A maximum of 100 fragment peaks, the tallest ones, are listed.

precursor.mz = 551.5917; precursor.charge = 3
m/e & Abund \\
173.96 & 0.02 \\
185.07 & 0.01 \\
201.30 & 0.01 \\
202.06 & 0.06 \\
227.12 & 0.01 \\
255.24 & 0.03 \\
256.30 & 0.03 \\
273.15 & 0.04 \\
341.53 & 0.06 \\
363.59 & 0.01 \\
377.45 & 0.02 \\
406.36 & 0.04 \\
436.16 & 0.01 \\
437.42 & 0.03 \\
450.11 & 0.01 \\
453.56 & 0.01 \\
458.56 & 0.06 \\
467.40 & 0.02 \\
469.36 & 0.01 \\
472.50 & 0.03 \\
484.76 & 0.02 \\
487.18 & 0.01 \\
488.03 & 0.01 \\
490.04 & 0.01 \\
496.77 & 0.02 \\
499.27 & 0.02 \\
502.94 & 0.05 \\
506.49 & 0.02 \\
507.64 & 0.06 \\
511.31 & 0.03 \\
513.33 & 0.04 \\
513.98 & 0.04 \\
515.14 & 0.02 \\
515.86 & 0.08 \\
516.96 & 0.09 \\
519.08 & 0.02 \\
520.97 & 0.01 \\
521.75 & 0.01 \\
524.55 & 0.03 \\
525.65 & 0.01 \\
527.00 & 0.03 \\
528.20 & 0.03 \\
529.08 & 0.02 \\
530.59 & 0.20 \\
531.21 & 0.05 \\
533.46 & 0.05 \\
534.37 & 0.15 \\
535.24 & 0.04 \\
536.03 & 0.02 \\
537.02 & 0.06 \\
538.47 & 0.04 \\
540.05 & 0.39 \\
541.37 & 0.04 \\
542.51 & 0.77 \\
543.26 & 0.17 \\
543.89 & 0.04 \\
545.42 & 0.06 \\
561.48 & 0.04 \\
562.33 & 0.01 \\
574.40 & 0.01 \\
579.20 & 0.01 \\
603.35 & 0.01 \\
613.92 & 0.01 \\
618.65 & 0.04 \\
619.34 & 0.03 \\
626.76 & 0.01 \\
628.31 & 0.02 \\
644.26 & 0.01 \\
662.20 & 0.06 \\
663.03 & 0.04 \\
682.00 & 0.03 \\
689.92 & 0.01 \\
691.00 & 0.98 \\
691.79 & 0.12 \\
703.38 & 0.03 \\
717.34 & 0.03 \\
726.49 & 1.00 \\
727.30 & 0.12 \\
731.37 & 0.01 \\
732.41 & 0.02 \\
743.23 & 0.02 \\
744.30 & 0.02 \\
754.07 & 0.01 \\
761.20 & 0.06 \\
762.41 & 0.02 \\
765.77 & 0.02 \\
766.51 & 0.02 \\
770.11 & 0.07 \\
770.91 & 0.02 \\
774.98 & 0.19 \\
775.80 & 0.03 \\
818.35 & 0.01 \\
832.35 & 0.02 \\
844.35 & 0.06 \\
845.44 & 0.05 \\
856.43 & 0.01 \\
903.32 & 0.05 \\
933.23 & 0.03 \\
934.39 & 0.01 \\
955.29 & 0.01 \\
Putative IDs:
1) NSAGSDESSAELKTEK - 0.99
Modified residues: none | Formula: C65H109N19O31 | Mass error: -0.3 ppm | Explained intensity: 32% | Protein match: non-specific serine/threonine protein kinase (BEMITA_LOCUS13833, A0A9P0AP93) | Residues: 831-846
Fragment matches:
202.06 b2
273.15 b3
496.77 y9++
561.48 y10++
691.00 y13++
726.49 y14++

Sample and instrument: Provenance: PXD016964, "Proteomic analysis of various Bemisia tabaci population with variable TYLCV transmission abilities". organism=Bemisia tabaci. Recorded for this sample: material: whole adult insects; medium: cotton seedlings. Proteins were cut into peptides with trypsin. Acquired on LTQ Orbitrap Velos. Fragment m/z values are accurate only to about 0.5.